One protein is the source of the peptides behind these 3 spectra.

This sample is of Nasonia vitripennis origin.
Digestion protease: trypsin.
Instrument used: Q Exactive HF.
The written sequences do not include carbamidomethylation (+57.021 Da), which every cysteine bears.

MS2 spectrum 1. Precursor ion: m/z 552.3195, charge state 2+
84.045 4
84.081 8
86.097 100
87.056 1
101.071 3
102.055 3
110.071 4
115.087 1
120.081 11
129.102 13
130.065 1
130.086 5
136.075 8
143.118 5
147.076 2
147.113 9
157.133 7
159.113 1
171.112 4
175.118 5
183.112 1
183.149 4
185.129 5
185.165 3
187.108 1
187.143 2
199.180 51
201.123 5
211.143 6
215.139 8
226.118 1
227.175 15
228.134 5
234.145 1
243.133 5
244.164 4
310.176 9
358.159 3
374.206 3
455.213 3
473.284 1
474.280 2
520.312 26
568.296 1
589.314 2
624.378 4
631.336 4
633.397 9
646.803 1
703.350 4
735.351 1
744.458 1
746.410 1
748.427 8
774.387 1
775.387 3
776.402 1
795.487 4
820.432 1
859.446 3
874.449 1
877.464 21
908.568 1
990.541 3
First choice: LLEDIPIYK
Posterior probability: 99%
Close rivals: none
Matched peaks:
  147.113 y1
  310.176 y2
  520.312 y4
  633.397 y5
  748.427 y6
  877.464 y7
  990.541 y8
  227.175 b2
  129.102 y1-H2O
  130.086 y1-NH3
  199.180 a2
  183.149 int. IP-CO
  211.143 int. IP
  215.139 int. LE-CO
  243.133 int. LE
  358.159 int. LED
  374.206 int. PIY
  455.213 int. EDIP
  84.045 imm. E-H2O
  84.081 imm. K-NH3
  86.097 imm. L/I
  102.055 imm. E
  136.075 imm. Y

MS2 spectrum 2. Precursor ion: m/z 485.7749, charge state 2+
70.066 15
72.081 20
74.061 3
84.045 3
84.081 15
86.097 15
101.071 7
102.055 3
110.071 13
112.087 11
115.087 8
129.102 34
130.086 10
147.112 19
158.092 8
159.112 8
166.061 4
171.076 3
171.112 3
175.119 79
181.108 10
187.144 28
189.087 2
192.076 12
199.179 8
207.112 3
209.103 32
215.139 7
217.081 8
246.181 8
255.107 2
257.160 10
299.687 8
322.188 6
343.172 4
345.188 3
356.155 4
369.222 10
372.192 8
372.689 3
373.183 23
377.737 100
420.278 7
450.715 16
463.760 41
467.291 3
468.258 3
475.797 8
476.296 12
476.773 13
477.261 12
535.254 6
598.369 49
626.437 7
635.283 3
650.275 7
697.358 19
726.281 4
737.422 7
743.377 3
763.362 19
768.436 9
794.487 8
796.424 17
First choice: TDRPAGVVR
Posterior probability: 95%
Close rivals: none
Matched peaks:
  175.119 y1
  598.369 y6
  299.687 y6^2+
  377.737 y7^2+
  217.081 b2
  373.183 b3
  697.358 b7
  796.424 b8
  158.092 y1-NH3
  257.160 y2-NH3
  369.222 y7-NH3^2+
  356.155 b3-NH3
  74.061 a1
  189.087 a2
  345.188 a3
  768.436 a8
  476.773 prec-H2O^2+
  477.261 prec-NH3^2+
  70.066 imm. P
  72.081 imm. V
  112.087 imm. R-NH3

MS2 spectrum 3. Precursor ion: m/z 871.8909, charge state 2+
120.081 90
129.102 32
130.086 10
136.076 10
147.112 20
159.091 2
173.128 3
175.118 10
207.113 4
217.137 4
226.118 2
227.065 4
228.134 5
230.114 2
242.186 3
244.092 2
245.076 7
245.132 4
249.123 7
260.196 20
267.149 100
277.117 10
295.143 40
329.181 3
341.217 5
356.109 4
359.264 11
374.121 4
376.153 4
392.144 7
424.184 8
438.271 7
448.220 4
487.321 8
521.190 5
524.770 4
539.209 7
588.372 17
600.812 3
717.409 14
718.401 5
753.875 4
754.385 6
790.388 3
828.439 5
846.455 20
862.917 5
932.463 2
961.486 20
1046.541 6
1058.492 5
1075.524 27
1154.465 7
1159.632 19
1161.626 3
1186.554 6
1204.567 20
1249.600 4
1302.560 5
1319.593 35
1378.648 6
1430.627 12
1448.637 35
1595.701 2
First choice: FFEDENDEETQVLK
Posterior probability: 99%
Close rivals: none
Matched peaks:
  147.112 y1
  260.196 y2
  359.264 y3
  487.321 y4
  588.372 y5
  717.409 y6
  846.455 y7
  961.486 y8
  1075.524 y9
  1204.567 y10
  1319.593 y11
  1448.637 y12
  1595.701 y13
  295.143 b2
  424.184 b3
  539.209 b4
  129.102 y1-H2O
  130.086 y1-NH3
  242.186 y2-H2O
  828.439 y7-H2O
  1058.492 y9-NH3
  1186.554 y10-H2O
  1302.560 y11-NH3
  1430.627 y12-H2O
  267.149 a2
  227.065 int. ED-H2O
  228.134 int. QV
  230.114 int. TQ
  244.092 int. EN
  245.076 int. ED
  249.123 int. FE-CO
  277.117 int. FE
  329.181 int. TQV
  341.217 int. QVL
  356.109 int. EDE-H2O
  374.121 int. EDE
  392.144 int. FED
  521.190 int. FEDE
  120.081 imm. F

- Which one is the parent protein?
  PCI domain-containing protein (100115111, A0A7M7G9N7).

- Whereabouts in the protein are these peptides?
  FFEDENDEETQVLK (212-225), LLEDIPIYK (297-305), TDRPAGVVR (402-410).

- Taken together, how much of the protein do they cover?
  They cover 7% of the protein, 32 of its 453 residues.